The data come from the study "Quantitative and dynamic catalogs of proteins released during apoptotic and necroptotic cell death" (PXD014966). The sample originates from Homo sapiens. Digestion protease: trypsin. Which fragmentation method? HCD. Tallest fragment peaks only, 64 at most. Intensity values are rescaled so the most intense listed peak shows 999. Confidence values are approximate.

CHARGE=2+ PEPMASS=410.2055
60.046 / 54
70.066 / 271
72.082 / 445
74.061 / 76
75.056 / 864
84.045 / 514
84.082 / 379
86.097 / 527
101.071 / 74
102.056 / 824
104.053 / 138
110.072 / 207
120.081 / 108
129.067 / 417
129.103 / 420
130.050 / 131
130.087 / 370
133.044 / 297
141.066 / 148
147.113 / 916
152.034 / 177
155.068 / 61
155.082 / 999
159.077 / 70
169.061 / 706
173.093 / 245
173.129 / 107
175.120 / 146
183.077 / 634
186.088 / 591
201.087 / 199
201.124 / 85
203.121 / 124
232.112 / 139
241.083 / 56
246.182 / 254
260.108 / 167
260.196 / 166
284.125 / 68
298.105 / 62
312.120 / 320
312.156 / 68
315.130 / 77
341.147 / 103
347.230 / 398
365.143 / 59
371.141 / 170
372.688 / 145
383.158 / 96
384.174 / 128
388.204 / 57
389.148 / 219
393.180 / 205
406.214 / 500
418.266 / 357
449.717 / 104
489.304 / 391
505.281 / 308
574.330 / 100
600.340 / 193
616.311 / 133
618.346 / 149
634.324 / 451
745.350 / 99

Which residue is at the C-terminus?
K (lysine).

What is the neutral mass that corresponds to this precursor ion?
Result 818.396 Da; calc: (m/z − 1.00728) × 2.

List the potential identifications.
GQEVC(cam)VK
ID confidence: confident

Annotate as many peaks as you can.
147.113 y1 +K; 246.182 y2 +V; 406.214 y3 +C(cam); 505.281 y4 +V; 634.324 y5 +E; 186.088 b2 +GQ; 315.130 b3 +E; 129.103 y1-H2O; 130.087 y1-NH3; 388.204 y3-H2O; 616.311 y5-H2O; 745.350 y6-NH3; 372.688 y6-H2O++; 169.061 b2-NH3; 298.105 b3-NH3; 371.141 int(EVC(cam)-H2O); 389.148 int(EVC(cam)); 72.082 imm V; 84.045 imm E-H2O; 84.082 imm K-NH3; 101.071 imm Q; 102.056 imm E; 133.044 imm C(cam)

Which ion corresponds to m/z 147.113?
m/z 147.113 is y1: the last residue (K), charge 1+.

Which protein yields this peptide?
Eukaryotic translation initiation factor 5B (EIF5B, O60841), residues 1154 to 1160.

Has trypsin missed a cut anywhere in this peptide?
It has none.

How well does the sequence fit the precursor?
Referenced to the computed m/z of 410.2051, the error is +1.0 ppm.